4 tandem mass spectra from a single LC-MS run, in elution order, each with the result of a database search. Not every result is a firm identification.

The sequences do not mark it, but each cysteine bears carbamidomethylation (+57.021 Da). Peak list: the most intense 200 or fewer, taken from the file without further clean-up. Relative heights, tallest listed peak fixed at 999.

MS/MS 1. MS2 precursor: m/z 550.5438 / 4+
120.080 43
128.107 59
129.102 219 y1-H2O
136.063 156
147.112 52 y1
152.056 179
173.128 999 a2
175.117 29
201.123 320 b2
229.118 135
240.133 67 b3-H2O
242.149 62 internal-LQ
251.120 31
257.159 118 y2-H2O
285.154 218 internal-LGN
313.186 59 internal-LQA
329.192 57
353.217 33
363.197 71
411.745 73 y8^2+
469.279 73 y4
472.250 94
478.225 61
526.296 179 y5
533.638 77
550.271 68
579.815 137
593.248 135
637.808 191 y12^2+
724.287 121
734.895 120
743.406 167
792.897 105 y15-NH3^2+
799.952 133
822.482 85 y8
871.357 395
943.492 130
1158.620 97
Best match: SLGNILQAKPTSS[+79.9663]PAKGPPQK
Estimated confidence: low
Next best: SLGNILQAKPTS[+79.9663]SPAKGPPQK - very low; SLGNILQAKPT[+79.9663]SSPAKGPPQK - very low
The doubt is over which residue is modified.

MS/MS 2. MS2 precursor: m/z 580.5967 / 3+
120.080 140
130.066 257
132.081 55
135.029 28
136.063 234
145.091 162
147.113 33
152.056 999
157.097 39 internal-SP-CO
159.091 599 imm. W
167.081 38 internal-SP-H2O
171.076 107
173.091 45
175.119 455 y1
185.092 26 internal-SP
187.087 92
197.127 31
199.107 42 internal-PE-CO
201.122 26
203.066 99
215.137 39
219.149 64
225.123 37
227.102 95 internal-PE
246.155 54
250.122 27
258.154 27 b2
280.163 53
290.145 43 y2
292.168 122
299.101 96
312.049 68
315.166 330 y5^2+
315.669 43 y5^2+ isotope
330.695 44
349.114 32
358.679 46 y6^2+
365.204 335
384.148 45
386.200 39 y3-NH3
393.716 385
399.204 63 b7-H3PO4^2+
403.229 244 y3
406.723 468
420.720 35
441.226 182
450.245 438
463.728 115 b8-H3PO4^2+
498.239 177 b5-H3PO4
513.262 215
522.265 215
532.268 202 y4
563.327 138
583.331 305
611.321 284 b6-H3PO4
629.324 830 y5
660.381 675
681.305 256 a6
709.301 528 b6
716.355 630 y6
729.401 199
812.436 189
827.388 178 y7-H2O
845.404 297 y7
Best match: TRNS[+79.9663]GIWESPELDR
Estimated confidence: high
Next best: T[+79.9663]RNSGIWESPELDR - very low
The doubt is over which residue is modified.
Mods: phosphorylation on S4 | Molecular formula: C70H111N22O28P | Calculated monoisotopic mass: 1738.7676 Da | Share of listed intensity explained: 45%

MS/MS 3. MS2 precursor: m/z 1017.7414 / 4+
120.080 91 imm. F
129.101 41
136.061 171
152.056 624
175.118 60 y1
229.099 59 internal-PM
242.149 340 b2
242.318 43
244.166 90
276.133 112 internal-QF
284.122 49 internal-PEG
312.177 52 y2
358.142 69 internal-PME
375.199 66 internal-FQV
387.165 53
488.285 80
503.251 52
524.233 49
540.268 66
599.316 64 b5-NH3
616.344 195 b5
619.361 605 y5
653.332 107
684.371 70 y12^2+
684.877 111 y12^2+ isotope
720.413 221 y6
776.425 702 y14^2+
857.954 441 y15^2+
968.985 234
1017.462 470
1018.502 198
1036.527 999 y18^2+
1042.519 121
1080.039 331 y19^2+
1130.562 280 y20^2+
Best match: LQFQVPEGLCASS[+79.9663]PTLTSPMEYPSPVNSLHTPPLHR
Estimated confidence: moderate
Next best: LQFQVPEGLCAS[+79.9663]SPTLTSPMEYPSPVNSLHTPPLHR - very low; LQFQVPEGLCASSPT[+79.9663]LTSPMEYPSPVNSLHTPPLHR - very low
The doubt is over which residue is modified.

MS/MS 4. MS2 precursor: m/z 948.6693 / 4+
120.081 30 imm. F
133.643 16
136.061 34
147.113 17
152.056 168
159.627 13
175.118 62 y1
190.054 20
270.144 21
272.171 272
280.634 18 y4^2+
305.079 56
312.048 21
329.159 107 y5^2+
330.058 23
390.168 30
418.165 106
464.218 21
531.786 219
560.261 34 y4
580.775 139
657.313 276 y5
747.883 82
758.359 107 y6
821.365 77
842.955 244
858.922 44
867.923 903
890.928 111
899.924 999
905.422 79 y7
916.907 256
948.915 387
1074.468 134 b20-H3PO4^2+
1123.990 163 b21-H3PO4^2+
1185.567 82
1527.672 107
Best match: MSFSSNLNHYGMTHVAS[+79.9663]VSDVLLDNSFTPPCQR
Estimated confidence: very low
Next best: MS[+79.9663]FSSNLNHYGMTHVASVSDVLLDNSFTPPCQR - very low; MSFS[+79.9663]SNLNHYGMTHVASVSDVLLDNSFTPPCQR - very low; MSFSS[+79.9663]NLNHYGMTHVASVSDVLLDNSFTPPCQR - very low
The doubt is over which residue is modified.

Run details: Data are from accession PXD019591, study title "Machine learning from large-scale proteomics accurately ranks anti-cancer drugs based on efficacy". Species sampled: Homo sapiens. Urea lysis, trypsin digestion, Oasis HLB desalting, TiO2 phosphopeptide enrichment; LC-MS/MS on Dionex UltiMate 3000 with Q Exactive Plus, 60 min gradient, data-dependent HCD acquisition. Sample conditions: material: cancer cell line. The sample was digested using trypsin. Mass spectrometer used: Q Exactive Plus.